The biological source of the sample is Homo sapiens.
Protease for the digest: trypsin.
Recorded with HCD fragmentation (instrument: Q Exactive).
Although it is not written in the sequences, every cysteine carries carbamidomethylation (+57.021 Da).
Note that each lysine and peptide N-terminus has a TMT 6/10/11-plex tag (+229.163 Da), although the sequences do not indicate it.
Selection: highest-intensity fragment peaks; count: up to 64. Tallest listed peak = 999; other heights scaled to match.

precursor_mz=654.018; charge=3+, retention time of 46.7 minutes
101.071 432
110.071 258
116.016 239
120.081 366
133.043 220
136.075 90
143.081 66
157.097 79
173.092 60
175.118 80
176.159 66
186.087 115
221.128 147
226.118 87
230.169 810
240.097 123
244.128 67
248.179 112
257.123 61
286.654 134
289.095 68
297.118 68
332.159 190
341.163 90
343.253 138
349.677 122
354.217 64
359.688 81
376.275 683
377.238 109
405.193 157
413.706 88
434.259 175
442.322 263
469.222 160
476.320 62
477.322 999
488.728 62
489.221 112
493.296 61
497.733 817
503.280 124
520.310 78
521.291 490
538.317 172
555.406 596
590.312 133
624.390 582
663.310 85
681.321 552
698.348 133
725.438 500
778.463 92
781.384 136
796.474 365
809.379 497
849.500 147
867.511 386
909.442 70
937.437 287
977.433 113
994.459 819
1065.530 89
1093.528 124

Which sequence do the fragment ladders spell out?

Precursor: m/z 654.018; charge: 3+; neutral mass: 1959.032 Da.

For the y series, read from the C-terminus and start from water plus a proton (19.018):
y1 376.275: +357.257 = K(+229.16)
y2 477.322: +101.047 = T
y3 624.390: +147.068 = F
y4 725.438: +101.048 = T
y5 796.474: +71.036 = A
y6 867.511: +71.037 = A
The gap from the last y ion to the whole peptide (MH+) is 1092.53, which corresponds to a stretch that the mass alone does not identify

Beginning at a proton (1.007), read the b ions from the N-terminus:
b1 377.238: +376.231 = F with the terminal +229.16
b2 434.259: +57.021 = G
b3 521.291: +87.032 = S
b4 681.321: +160.030 = C(+57.02)
b5 809.379: +128.058 = Q
b6 937.437: +128.058 = Q
b7 994.459: +57.022 = G
b8 1093.528: +99.069 = V

Answer: the peptide is FGSCQQGVAATFTK, with calculated mass 1959.029 Da.

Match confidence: confident, 99%
Ions assigned: [(477.322, "y_2"), (994.459, "b_7"), (230.169, "cleaved tag"), (376.275, "y_1"), (624.390, "y_3"), (681.321, "b_4"), (725.438, "y_4"), (809.379, "b_5"), (521.291, "b_3"), (101.071, "imm. Q"), (867.511, "y_6"), (120.081, "imm. F"), (796.474, "y_5"), (937.437, "b_6"), (133.043, "imm. C(cam)"), (434.259, "b_2"), (849.500, "y_6-H2O"), (781.384, "a_5"), (503.280, "b_3-H2O"), (1093.528, "b_8"), (186.087, "int. QG"), (977.433, "b_7-NH3"), (377.238, "b_1"), (778.463, "y_5-H2O"), (1065.530, "a_8"), (226.118, "int. AAT-H2O"), (663.310, "b_4-H2O"), (157.097, "int. GV"), (909.442, "a_6"), (289.095, "int. CQ"), (244.128, "int. AAT"), (143.081, "int. AA"), (354.217, "y_4-H2O^2+"), (257.123, "int. QQ"), (493.296, "a_3"), (173.092, "int. AT")]